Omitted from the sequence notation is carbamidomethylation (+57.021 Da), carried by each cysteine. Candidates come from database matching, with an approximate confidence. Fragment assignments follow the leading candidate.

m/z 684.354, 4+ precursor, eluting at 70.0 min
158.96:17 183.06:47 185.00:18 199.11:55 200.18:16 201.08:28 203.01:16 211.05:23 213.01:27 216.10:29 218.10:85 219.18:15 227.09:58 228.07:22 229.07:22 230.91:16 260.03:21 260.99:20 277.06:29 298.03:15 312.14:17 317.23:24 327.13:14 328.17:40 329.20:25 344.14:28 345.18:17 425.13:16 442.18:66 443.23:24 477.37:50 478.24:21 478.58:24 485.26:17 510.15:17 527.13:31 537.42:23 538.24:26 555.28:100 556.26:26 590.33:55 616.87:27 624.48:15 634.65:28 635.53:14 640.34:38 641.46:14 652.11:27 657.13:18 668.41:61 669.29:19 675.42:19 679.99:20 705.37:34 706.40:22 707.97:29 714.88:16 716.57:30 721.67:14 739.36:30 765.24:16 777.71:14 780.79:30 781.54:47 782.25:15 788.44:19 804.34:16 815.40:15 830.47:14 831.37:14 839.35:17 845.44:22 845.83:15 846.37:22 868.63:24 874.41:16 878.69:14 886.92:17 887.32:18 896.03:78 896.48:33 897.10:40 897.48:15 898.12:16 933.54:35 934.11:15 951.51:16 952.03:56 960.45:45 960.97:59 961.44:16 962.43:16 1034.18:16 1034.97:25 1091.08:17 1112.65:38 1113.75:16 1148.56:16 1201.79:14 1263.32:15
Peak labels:
ion	m/z
y2 +AK	218.10
y3 +V	317.23
y4 +C	477.37
y5 +I	590.33
y6 +D	705.37
y8 +LD	933.54
y12^2	716.57
y15^2 +TEE	896.03
y16^2 +E	960.97
y17^2 +F	1034.18
b5	555.28
b6 +L	668.41
b7 +F	815.40
b5-17	538.24
a2	183.06
b13^2 or y13^2	780.79
prec-18^4	679.99
y4 isotope	478.24
b5 isotope	556.26
b6 isotope	669.29
Matches:
- LPETNLFETEETRKILDDICVAK [99%]
Modifications: only the fixed ones | Formula: C119H196N30O41S | Monoisotopic mass: 2733.3895 Da | Backbone bonds with an ion: 11 of 22 | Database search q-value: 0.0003 | From protein: Lysine--tRNA ligase (KARS1, Q15046) | Residues: 408-430 | Species: Homo sapiens | Precursor neutral mass: 2733.387 Da | Order taken from the database: L1-N5, T9-E11, T12-I15, L16-D17, A22-K23

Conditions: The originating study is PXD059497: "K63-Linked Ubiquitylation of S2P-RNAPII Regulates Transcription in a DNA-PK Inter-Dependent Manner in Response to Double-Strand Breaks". Taxon: Homo sapiens. The sample: strain: U2OS; material: cell lysate immunoprecipitate; treatment: neocarzinostatin; time: 2 h; antibody: control IgG; extract: immunoprecipitation, on-bead digestion. Proteins were cut into peptides with trypsin. Fragmentation: HCD; instrument: Orbitrap Fusion Lumos. The fragment scans are low resolution (about ±0.5 m/z).